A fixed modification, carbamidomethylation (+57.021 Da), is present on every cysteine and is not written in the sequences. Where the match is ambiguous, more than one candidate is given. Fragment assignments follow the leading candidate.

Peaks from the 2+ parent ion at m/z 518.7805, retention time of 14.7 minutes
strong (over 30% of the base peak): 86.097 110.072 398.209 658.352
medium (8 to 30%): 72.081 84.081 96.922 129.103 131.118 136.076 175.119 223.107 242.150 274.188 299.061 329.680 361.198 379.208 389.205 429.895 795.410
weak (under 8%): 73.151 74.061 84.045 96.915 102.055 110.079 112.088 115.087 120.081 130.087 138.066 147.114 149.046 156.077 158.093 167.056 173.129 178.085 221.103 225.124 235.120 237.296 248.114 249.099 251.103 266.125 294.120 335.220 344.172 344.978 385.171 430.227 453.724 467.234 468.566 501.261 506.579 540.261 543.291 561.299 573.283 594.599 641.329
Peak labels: y1 +R (175.12), y2 +V (274.19), y5 +SAE (561.30), y6 +P (658.35), y6^2 (329.68), y7 +H (795.41), y7^2 (398.21), b2 +LQ (242.15), b3 +H (379.21), y1-NH3 (158.09), y5-H2O (543.29), y6-NH3 (641.33), y7-H2O^2 (389.21), y8-NH3^2 (453.72), b2-NH3 (225.12), b3-H2O (361.20), internal-HP (235.12), internal-QH (266.13), internal-PSAE (385.17), Imm-V (72.08), Imm-E-H2O (84.05), Imm-L/I (86.10), Imm-E (102.06), Imm-H (110.07), Imm-R-NH3 (112.09)
ID: LQHPSAEVR (prob. 99%)
Modified residues: none
Chemical formula: C44H73N15O14
Monoisotopic mass: 1035.5461 Da
Precursor mass error: +0.3 ppm
Protein match: HEAT repeat-containing protein 3 (HEATR3, Q7Z4Q2)
Position in protein: 47-55
Organism: Homo sapiens

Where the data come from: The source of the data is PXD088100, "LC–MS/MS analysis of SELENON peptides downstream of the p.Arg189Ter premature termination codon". Taxon: Homo sapiens. Sample conditions: strain: HEK293; material: cultured cells; genotype: expressing SELENON R189* nonsense variant (FLAG-tagged); treatment: sodium selenite; dose: 1 µM; extract: FLAG immunoprecipitation, gel-separated. Digestion enzyme: trypsin. Acquisition details: instrument Q Exactive, fragmentation HCD.